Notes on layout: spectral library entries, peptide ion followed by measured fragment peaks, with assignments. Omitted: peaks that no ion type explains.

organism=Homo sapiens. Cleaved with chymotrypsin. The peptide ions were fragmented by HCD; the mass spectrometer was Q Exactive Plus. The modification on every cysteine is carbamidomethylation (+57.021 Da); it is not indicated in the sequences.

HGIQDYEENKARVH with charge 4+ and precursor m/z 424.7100
101.071 6 imm Q
102.055 15 imm E
110.071 38 imm H
136.076 100 imm Y
156.077 33 y(1)
195.088 29 b(2)
218.618 4 b(4)²⁺
241.081 4 internal-EE-H2O
244.092 4 internal-QD
259.092 3 internal-EE
265.117 5 internal-YE-CO
290.161 17 b(3)-H2O
293.113 3 internal-YE
305.692 3 y(5)²⁺
308.171 38 b(3)
354.201 3 y(6)-NH3²⁺
362.714 12 y(6)²⁺
382.526 3 y(9)³⁺
411.248 6 y(3)
418.230 18 y(7)-H2O²⁺
427.234 14 y(7)²⁺
436.230 15 b(4)
482.283 25 y(4)
482.750 36 y(8)-H2O²⁺
483.243 12 y(8)-NH3²⁺
491.757 23 y(8)²⁺
534.230 19 b(5)-NH3
551.256 35 b(5)
573.287 15 y(9)²⁺
610.379 7 y(5)
630.802 12 y(10)²⁺
697.289 3 b(6)-NH3
724.420 8 y(6)
853.461 5 y(7)
Confidence: 0.99